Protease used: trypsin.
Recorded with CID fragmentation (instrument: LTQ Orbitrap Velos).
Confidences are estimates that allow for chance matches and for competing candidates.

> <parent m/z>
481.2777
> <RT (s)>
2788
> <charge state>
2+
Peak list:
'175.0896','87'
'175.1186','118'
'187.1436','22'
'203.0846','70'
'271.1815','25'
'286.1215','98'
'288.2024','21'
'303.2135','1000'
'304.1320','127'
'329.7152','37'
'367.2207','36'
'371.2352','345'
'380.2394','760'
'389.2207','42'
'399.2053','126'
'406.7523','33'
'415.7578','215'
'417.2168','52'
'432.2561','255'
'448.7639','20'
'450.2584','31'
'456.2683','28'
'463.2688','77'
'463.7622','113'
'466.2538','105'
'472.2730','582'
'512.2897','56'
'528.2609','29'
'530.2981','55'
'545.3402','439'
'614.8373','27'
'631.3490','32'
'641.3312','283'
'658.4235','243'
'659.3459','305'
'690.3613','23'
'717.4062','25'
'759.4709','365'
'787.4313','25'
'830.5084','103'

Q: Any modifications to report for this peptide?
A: The answer is no.

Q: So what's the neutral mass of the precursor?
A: Subtract 1.00728 from the m/z and multiply the result by 2: 960.541 Da.

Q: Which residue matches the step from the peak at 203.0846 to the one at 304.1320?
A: The gap comes to 101.0474. The residue that fits is threonine (T), residue mass 101.0477.

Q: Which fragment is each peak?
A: 303.2135 -> y2 | 380.2394 -> y6(2+) | 472.2730 -> p-H2O(2+) | 545.3402 -> y4 | 759.4709 -> y6 | 371.2352 -> y6-H2O(2+) | 659.3459 -> b6 | 641.3312 -> b6-H2O | 432.2561 -> y3 | 658.4235 -> y5 | 415.7578 -> y7(2+) | 304.1320 -> b3 | 399.2053 -> b4-H2O | 175.1186 -> y1 | 830.5084 -> y7 | 286.1215 -> b3-H2O | 175.0896 -> a2 | 203.0846 -> b2 | 512.2897 -> b5-H2O | 530.2981 -> b5 | 417.2168 -> b4 | 389.2207 -> a4 | 329.7152 -> y5(2+) | 406.7523 -> y7-H2O(2+) | 631.3490 -> a6 | 787.4313 -> b7

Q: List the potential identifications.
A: MATLLEKR [99%]

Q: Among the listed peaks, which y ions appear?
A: y1, y2, y3, y4, y5, y6 and y7.

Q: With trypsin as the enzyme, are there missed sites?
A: The missed-cleavage count is 1, with no cut after K7.

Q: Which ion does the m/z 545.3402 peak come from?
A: The peak at m/z 545.3402 is y4: the last 4 residues (LEKR), charge 1+.

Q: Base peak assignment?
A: m/z 303.2135 corresponds to y2, i.e. the last 2 residues (KR), charge 1+.